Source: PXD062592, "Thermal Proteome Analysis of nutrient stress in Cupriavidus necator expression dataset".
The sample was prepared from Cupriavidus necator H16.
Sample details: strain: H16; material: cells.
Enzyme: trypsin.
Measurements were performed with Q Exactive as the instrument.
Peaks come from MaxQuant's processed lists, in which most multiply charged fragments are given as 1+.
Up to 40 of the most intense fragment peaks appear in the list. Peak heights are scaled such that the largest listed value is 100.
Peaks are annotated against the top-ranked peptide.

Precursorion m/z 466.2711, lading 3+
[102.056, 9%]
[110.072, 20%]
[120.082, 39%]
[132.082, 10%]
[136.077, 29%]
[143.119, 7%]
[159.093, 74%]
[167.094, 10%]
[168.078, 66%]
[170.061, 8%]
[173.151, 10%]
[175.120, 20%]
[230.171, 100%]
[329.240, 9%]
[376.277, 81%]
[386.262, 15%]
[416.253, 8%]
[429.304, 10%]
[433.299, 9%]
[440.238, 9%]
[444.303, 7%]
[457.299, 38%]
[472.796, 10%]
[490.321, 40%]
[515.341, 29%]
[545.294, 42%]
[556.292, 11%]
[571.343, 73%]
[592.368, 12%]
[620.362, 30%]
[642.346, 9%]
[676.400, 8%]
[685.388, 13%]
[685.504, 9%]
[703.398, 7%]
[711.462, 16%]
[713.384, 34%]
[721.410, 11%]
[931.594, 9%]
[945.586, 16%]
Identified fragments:
| m/z | ion |
|---|---|
| 376.28 | y(1)+ |
| 490.32 | y(2)+ |
| 676.40 | y(3)+ |
| 329.24 | b(1)+ |
| 386.26 | b(2)+ |
| 457.30 | b(3)+ |
| 620.36 | b(4)+ |
| 721.41 | b(5)+ |
| 703.40 | b(5)-H2O+ |
| 429.30 | a(3)+ |
| 592.37 | a(4)+ |
| 136.08 | imm Y |
| 159.09 | imm W |
| 230.17 | whole tag |
Rank 1: [TMT6plex]-VGAYTWNK[TMT6plex] [99%]
PTMs: a TMT 6/10/11-plex tag on the N-terminus and a TMT 6/10/11-plex tag on K8
Calculated monoisotopic mass: 1395.7916 Da
Mass error: -0.1 ppm
Intensity explained: 48%
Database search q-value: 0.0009
Organism: Cupriavidus necator
Order not shown by the fragments: none